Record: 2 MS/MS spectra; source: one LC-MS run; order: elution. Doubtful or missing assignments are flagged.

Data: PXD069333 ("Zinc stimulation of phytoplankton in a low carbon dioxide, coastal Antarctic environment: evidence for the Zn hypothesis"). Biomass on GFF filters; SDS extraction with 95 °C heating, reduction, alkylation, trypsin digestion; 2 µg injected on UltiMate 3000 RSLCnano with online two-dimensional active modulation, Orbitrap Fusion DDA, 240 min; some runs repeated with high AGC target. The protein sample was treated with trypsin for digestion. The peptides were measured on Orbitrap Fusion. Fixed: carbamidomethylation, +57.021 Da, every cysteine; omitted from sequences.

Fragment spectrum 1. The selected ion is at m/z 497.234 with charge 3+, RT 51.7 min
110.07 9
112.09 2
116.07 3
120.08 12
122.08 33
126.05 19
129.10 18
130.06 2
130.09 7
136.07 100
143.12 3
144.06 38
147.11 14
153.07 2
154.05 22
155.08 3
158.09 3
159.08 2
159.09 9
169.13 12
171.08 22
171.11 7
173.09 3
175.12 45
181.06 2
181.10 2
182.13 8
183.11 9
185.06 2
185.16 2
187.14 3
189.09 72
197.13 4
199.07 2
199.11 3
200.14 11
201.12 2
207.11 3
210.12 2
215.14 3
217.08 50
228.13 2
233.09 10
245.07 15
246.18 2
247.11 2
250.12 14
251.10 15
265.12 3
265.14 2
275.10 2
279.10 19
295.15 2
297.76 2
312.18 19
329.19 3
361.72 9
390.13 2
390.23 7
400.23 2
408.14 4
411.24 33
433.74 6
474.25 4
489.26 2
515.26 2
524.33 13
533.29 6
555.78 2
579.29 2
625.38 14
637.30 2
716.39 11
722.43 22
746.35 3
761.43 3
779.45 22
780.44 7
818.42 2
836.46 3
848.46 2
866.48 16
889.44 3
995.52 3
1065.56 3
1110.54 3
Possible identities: unassigned
Neutral mass: 1488.680 Da

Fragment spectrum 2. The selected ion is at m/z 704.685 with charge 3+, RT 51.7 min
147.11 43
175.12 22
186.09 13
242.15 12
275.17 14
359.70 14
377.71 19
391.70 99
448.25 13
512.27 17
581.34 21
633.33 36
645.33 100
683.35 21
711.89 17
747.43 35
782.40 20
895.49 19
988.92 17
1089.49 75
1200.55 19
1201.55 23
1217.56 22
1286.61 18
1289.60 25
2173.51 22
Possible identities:
1. M(+15.99)REIVHIQGGQCGNQIGAK | 40%
Neutral mass: 2111.033 Da
Fragment annotation:
mz,ion
147.11,y1
186.09,int QG
242.15,int IQ
275.17,y3
391.70,b6 2+
448.25,b7 2+
512.27,b8 2+
633.33,b11 2+
645.33,b5
683.35,precursor-CH4SO 3+
782.40,b6
895.49,b7
1089.49,y11
1200.55,y12-NH3
1201.55,y12-NH3 13C
1217.56,y12